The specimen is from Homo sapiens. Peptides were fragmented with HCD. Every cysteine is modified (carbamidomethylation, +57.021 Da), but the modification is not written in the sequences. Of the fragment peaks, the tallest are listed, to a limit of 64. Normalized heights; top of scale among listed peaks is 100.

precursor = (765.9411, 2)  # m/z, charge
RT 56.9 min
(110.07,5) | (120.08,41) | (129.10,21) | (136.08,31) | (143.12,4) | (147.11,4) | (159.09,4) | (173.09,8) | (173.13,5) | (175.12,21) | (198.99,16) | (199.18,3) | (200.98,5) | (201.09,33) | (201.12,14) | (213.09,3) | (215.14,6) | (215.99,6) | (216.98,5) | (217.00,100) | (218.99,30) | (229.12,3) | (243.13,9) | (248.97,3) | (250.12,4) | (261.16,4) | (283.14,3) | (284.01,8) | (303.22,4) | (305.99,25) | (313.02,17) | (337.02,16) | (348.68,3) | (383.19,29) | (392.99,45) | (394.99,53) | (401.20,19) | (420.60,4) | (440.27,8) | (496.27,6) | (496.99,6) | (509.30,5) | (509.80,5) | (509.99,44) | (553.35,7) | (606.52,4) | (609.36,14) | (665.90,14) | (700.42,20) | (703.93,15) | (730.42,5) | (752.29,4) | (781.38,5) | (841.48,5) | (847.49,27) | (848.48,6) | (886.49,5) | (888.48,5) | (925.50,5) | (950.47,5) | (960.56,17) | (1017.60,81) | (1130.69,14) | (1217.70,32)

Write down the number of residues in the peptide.
Length: 13 residues.

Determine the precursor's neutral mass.
(m/z − 1.00728) × 2 = 1529.868 Da.

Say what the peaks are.
1017.60 = y8, 120.08 = imm F, 201.09 = b2, 1217.70 = y10, 383.19 = b4-H2O, 847.49 = y6, 175.12 = y1, 700.42 = y5, 401.20 = b4, 960.56 = y7, 201.12 = int. IS, 609.36 = y10^2+, 1130.69 = y9, 665.90 = y11^2+, 243.13 = int. EI, 173.09 = a2, 440.27 = y3, 553.35 = y4, 215.14 = int. EI-CO, 496.27 = b5-H2O, 110.07 = imm H, 173.13 = int. IS-CO, 509.80 = y8^2+ iso1, 730.42 = y12^2+, 509.30 = y8^2+, 261.16 = int. LF, 303.22 = y2

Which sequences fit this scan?
AEISIGLFFLHKR
Certainty: confident, 99%